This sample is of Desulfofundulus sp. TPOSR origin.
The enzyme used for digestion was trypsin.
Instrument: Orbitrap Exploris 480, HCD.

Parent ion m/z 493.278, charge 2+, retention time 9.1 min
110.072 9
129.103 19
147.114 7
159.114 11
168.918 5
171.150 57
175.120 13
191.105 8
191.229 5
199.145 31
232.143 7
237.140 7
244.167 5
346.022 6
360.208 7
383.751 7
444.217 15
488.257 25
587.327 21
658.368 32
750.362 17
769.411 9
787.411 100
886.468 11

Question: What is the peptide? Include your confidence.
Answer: VVEAVQQGR
ID confidence: high

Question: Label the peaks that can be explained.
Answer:
- y1, 175.120
- y2, 232.143
- y3, 360.208
- y4, 488.257
- y5, 587.327
- y6, 658.368
- y7, 787.411
- y8, 886.468
- b2, 199.145
- y7-H2O, 769.411
- a2, 171.150

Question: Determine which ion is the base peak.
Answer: At m/z 787.411: y7, corresponding to the last 7 residues (EAVQQGR), charge 1+.

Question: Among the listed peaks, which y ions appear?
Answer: y1, y2, y3, y4, y5, y6, y7 and y8.

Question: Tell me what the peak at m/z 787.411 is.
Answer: m/z 787.411 is y7: the last 7 residues (EAVQQGR), charge 1+.

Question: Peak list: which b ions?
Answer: b2.